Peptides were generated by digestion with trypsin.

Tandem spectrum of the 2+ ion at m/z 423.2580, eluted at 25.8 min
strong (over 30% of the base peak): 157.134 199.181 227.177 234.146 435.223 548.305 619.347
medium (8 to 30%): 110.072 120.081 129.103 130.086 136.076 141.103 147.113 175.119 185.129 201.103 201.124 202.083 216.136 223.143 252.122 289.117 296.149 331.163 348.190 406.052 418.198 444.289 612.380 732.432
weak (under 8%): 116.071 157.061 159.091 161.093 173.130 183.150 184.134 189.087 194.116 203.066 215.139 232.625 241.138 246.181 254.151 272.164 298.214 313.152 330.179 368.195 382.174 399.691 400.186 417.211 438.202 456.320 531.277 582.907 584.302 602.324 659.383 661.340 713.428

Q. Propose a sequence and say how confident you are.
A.
1. LLALSNSK | 0.99

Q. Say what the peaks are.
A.
y(1)	147.113
y(2)	234.146
y(3)	348.190
y(4)	435.223
y(5)	548.305
y(6)	619.347
y(7)	732.432
b(2)	227.177
b(3)	298.214
b(6)	612.380
y(1)-H2O	129.103
y(1)-NH3	130.086
y(2)-H2O	216.136
y(3)-H2O	330.179
y(3)-NH3	331.163
y(4)-H2O	417.211
y(4)-NH3	418.198
y(5)-NH3	531.277
y(6)-NH3	602.324
a(2)	199.181
internal LA-CO	157.134
internal LS-CO	173.130
internal LA	185.129
internal LS	201.124
internal SN	202.083
internal ALS-H2O	254.151
internal ALS	272.164
internal SNS	289.117

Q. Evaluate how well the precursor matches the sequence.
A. Since the calculated m/z is 423.2582, the error works out to -0.4 ppm.

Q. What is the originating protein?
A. Heat shock protein 83 (Gp93, Q9VAY2), residues 116 to 123 (not unique: other genes encoding it, 1).

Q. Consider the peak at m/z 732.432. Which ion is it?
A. What appears at m/z 732.432 is y(7), namely the last 7 residues (LALSNSK), charge 1+.